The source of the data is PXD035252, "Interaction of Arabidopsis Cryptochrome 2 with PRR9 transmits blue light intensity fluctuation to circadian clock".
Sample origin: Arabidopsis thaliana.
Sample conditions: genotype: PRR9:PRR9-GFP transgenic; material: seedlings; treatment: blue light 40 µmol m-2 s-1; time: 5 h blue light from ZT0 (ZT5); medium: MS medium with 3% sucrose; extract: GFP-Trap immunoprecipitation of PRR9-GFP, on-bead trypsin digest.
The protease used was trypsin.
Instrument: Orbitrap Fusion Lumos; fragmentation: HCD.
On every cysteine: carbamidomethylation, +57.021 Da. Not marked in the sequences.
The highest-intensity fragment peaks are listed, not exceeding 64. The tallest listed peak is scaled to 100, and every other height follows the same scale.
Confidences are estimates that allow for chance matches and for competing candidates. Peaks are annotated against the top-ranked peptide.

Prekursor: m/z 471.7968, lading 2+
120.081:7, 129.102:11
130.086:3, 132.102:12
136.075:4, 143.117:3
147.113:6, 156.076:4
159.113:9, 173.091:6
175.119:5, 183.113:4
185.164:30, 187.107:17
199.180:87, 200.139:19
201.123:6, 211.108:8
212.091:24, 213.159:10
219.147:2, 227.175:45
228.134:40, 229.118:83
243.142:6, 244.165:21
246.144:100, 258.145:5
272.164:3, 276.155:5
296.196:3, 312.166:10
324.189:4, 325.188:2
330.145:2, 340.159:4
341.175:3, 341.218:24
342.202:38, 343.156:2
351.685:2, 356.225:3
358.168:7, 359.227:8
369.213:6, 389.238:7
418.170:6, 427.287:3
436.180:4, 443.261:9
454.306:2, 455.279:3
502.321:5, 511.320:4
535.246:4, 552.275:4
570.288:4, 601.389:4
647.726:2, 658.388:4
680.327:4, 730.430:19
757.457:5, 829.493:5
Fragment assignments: 129.102 -> y1-H2O; 130.086 -> y1-NH3; 147.113 -> y1; 185.164 -> a2; 213.159 -> b2; 258.145 -> y2-H2O; 276.155 -> y2; 324.189 -> b3-H2O; 342.202 -> b3; 389.238 -> y3; 502.321 -> y4; 601.389 -> y5; 730.430 -> y6; 829.493 -> y7
Candidate: LVEVLLEK (near certain, 99%)
PTMs: none | Molecular formula: C44H79N9O13 | Mass error: -0.7 ppm | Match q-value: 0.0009 | Observed mass: 941.579 Da | Order not fixed by the main ion series: none